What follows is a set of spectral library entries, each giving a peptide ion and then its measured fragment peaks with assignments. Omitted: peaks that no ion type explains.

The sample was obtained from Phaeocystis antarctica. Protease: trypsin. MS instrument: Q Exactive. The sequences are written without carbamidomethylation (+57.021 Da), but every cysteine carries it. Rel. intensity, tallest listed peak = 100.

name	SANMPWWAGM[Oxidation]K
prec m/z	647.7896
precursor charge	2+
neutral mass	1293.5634
# mz,INTENSITY,ion
104.053,30,immonium M
129.102,50,y1-H2O
130.086,15,y1-NH3
131.082,56,a2
141.065,19,b2-H2O
147.112,37,y1
159.076,73,b2
159.091,16,immonium W
273.119,100,b3
351.169,16,y3
358.207,21,y4-CH4SO
422.206,37,y4
544.287,18,y5-CH4SO
608.282,18,y5
730.369,13,y6-CH4SO
794.361,16,y6
827.417,73,y7-CH4SO
891.417,56,y7
//
Confidence: 99%

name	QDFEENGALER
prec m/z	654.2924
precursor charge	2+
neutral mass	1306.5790
# mz,INTENSITY,ion
101.071,23,a1
102.055,22,immonium E
120.081,100,immonium F
175.119,38,y1
215.138,9,internal LE-CO
216.099,16,a2
226.082,28,b2-H2O
227.065,12,b2-NH3
243.133,9,internal LE
244.092,22,b2
277.117,19,internal FE
304.161,11,y2
373.148,10,b3-H2O
374.136,14,b3-NH3
417.244,10,y3
502.190,10,b4-H2O
545.304,27,y5
645.292,34,precursor-H2O²⁺
659.346,36,y6
771.359,9,y7-NH3
788.389,37,y7
917.428,29,y8
1064.492,20,y9
//
Confidence: 90%

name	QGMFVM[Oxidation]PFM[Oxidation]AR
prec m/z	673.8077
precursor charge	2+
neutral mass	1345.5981
# mz,INTENSITY,ion
101.071,13,a1
104.053,16,immonium M
120.081,100,immonium F
158.092,13,a2
168.077,23,b2-H2O
175.119,26,y1
186.087,26,b2
299.118,12,b3-H2O
300.100,18,b3-NH3
317.128,25,b3
447.169,15,b4-NH3
573.314,57,y5-CH4SO
637.311,58,y5
720.347,31,y6-CH4SO
784.346,17,y6
819.415,18,y7-CH4SO
883.414,10,y7
966.482,10,y8-CH4SO
//
Confidence: 99%

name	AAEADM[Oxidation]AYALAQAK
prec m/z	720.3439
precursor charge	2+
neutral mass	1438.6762
# mz,INTENSITY,ion
101.071,31,immonium Q
102.055,84,immonium E
115.087,64,a2
129.102,99,y1-H2O
136.076,42,immonium Y
143.081,100,b2
147.113,42,y1
201.123,33,y2-NH3
218.150,34,y2
272.123,55,b3
417.242,33,y4
530.328,33,y5
601.366,53,y6
764.432,40,y7
835.464,36,y8
//
Confidence: 99%

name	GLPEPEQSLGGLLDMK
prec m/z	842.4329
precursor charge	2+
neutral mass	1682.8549
# mz,INTENSITY,ion
129.103,68,y1-H2O
130.086,16,y1-NH3
143.118,30,a2
147.113,45,y1
171.113,16,b2
278.153,52,y2
355.161,35,internal PEQ
506.264,16,y4
644.336,92,y12²⁺
733.393,47,y7
846.471,31,y8
933.510,36,y9
1044.544,26,y10-NH3
1287.660,100,y12
//
Confidence: 99%